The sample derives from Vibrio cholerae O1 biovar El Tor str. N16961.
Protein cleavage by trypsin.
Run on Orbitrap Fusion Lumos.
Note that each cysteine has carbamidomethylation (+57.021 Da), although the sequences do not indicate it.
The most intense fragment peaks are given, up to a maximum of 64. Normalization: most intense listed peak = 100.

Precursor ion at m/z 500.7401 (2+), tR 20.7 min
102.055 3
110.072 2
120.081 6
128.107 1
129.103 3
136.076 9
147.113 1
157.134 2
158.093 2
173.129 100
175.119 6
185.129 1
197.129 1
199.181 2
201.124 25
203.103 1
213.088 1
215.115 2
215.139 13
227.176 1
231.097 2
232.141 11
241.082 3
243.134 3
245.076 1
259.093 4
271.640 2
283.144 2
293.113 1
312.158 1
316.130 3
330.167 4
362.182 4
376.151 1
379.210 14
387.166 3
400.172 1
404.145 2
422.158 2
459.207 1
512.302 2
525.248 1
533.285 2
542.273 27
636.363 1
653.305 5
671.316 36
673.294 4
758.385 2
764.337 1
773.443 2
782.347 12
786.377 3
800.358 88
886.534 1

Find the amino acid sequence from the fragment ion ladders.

The precursor sits at m/z 500.7401 with charge 2+, so the neutral mass is 999.466 Da.

Beginning at water plus a proton (19.018), read the y ions from the C-terminus:
y1 175.119: +156.101 = R
y2 232.141: +57.022 = G
y3 379.210: +147.069 = F
y4 542.273: +163.063 = Y
y5 671.316: +129.043 = E
y6 800.358: +129.042 = E
Taking the last y ion from MH+ leaves 200.11 = a gap that could be L/I + S, or T + V

Beginning at a proton (1.007), read the b ions from the N-terminus:
b2 201.124: +200.117 = a gap that could be L/I + S, or T + V
b3 330.167: +129.043 = E
b4 459.207: +129.040 = E

So far the sequence reads <200.117>EEYFGR, with masses in place of the unread parts.

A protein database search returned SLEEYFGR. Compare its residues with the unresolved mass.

200.117: SL, 200.116 by calculation
Its calculated mass is 999.466 Da, and the precursor gives 999.466.

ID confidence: very strong, 99%
Peak assignments:
102.055	Imm-E
120.081	Imm-F
136.076	Imm-Y
158.093	y1-NH3
173.129	a2
175.119	y1
201.124	b2
215.115	y2-NH3
215.139	internal-LE-CO
231.097	internal-EE-CO
232.141	y2
241.082	internal-EE-H2O
243.134	internal-LE
259.093	internal-EE
271.640	y4^2+
293.113	internal-EY
312.158	b3-H2O
330.167	b3
362.182	y3-NH3
379.210	y3
404.145	internal-EEY-H2O
422.158	internal-EEY
459.207	b4
525.248	y4-NH3
542.273	y4
653.305	y5-H2O
671.316	y5
782.347	y6-H2O
800.358	y6